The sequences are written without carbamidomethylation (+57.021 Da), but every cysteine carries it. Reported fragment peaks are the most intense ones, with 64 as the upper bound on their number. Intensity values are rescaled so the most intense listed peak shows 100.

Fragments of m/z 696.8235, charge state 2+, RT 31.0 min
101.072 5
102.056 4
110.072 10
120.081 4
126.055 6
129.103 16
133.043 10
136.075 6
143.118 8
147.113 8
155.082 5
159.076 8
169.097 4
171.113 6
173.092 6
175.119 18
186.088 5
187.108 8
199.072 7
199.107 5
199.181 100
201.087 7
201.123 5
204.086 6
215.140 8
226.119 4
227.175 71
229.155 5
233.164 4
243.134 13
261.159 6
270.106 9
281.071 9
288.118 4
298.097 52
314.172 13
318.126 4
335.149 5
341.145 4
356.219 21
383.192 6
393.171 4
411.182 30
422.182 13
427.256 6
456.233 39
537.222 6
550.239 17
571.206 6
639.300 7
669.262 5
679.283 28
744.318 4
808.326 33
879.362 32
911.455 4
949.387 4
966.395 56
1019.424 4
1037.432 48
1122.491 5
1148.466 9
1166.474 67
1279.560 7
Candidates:
- ILEASAEEQSCR (0.99)
Elemental formula: C55H93N17O23S
Theoretical neutral mass: 1391.6351 Da
Precursor error: -1.9 ppm
Intensity explained: 66%
Bonds covered: 11 of 11
Source protein: Uncharacterized protein (GL50803_008745, A8B4X8)
Species: Giardia intestinalis
Neutral mass: 1391.632 Da
Stretches of unproven order: none
Ions assigned: 101.072 -> imm(Q); 102.056 -> imm(E); 133.043 -> imm(C(cam)); 159.076 -> int(AS); 173.092 -> int(EA-CO); 175.119 -> y1; 199.181 -> a2; 201.087 -> int(EA); 215.140 -> int(LE-CO); 227.175 -> b2; 243.134 -> int(LE); 288.118 -> int(EAS); 314.172 -> int(LEA); 318.126 -> y2-NH3; 335.149 -> y2; 356.219 -> b3; 422.182 -> y3; 427.256 -> b4; 550.239 -> y4; 679.283 -> y5; 808.326 -> y6; 879.362 -> y7; 966.395 -> y8; 1019.424 -> y9-H2O; 1037.432 -> y9; 1148.466 -> y10-H2O; 1166.474 -> y10; 1279.560 -> y11

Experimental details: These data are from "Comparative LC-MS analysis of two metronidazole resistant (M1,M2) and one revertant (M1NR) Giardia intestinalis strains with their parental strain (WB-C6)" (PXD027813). The sample is from Giardia lamblia ATCC 50803. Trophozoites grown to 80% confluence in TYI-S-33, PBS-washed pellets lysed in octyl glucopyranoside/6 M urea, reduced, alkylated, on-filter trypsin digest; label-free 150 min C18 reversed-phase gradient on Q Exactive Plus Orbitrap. Sample conditions: material: trophozoite cells; medium: TYI-S-33; strain: WB-C6; genotype: parental, metronidazole sensitive. Digestion enzyme: trypsin. Instrument: Q Exactive Plus (fragmentation by HCD).